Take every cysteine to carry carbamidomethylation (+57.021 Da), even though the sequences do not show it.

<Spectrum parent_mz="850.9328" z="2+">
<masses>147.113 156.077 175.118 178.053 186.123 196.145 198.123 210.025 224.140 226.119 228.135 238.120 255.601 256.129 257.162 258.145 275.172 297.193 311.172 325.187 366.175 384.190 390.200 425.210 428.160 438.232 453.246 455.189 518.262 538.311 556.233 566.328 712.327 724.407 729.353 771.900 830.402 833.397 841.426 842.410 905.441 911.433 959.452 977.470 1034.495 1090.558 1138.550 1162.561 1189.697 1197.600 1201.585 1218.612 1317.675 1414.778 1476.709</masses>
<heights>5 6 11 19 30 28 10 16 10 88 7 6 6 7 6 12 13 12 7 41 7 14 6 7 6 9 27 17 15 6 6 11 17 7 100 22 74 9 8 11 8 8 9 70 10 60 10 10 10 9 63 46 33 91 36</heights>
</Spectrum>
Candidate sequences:
#1 ASPQVQLFTPNGADQK, probability 0.99
Error: -1.1 ppm; Matched intensity: 68%; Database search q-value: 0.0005; Source protein: Protein KRI1 homolog (Kri1, F6WIU1); Neutral mass: 1699.851 Da; Order taken from the database: A1-S2, P10-N11, G12-A13
Assigned peaks:
mz,ion
147.113,y1
275.172,y2
390.200,y3
518.262,y5
729.353,y7
830.402,y8
977.470,y9
1090.558,y10
1218.612,y11
1317.675,y12
771.900,y14²⁺
256.129,b3
384.190,b4
724.407,b7
257.162,y2-H2O
258.145,y2-NH3
712.327,y7-NH3
959.452,y9-H2O
1201.585,y11-NH3
238.120,b3-H2O
366.175,b4-H2O
228.135,a3
842.410,parent-NH3²⁺
198.123,int PQ-CO
226.119,int PQ
325.187,int PQV
453.246,int PQVQ
455.189,int PNGAD
566.328,int PQVQL

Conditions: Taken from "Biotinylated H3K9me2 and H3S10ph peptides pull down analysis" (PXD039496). The sample was sourced from Mus musculus. Sample conditions: strain: EGFP-SSC cell line; material: spermatogonial stem cell lysate; treatment: H3S10ph peptide bait; time: 48 h differentiation co-culture; extract: biotin-streptavidin peptide pull-down, on-bead digest. The enzyme used for digestion was trypsin. Source instrument: Orbitrap Fusion Lumos. Charge deconvolution was applied to those fragments whose charge was readable.